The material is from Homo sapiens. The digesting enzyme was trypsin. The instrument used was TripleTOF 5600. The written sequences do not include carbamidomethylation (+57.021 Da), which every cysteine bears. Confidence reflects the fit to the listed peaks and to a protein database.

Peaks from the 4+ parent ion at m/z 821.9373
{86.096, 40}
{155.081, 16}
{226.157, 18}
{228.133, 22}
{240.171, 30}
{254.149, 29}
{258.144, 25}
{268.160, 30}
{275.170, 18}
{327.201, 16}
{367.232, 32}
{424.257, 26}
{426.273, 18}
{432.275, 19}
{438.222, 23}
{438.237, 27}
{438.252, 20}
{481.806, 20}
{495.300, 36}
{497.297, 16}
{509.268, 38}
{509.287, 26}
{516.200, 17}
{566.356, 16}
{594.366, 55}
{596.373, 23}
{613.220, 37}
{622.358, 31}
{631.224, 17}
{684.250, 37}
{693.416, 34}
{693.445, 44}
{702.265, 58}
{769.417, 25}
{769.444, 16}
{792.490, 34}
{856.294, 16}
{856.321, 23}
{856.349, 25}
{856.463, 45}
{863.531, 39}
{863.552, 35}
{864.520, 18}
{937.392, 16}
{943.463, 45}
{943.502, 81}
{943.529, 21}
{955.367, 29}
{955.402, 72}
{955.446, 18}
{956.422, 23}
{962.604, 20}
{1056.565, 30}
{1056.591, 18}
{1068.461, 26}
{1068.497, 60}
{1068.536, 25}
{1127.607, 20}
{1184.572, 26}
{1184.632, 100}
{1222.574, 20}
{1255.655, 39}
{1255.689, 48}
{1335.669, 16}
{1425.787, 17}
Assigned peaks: y2 275.17; y3 438.24; y4 509.27; y5 622.36; y6 769.42; y7 856.46; y8 943.50; y9 1056.57; y10 1127.61; y11 1184.63; y12 1255.66; y14 1425.79; b5 516.20; b6 631.22; b7 702.27; b9 856.32; b10 955.40; b11 1068.50; b13 1222.57; y2-NH3 258.14; b6-H2O 613.22; b7-H2O 684.25; b10-H2O 937.39; int PG 155.08; int PGV 254.15; int GIVG 327.20; int PGVI 367.23; int PGIVG 424.26; Imm-L/I 86.10
Suggested sequence: EGEEADAPGVIPGIVGAVVVAVAGAISSFIAYQK
Match confidence: confident
Calculated mass: 3283.7340 Da
Mass error: -4.2 ppm
Explained intensity: 52%
From protein: CD99 antigen (CD99, P14209)
Position in protein: 117-150
Observed mass: 3283.720 Da
Order not fixed by the main ion series: E1-A5, P8-G9, P12-G13, I14-V20, A21-V22, Q33-K34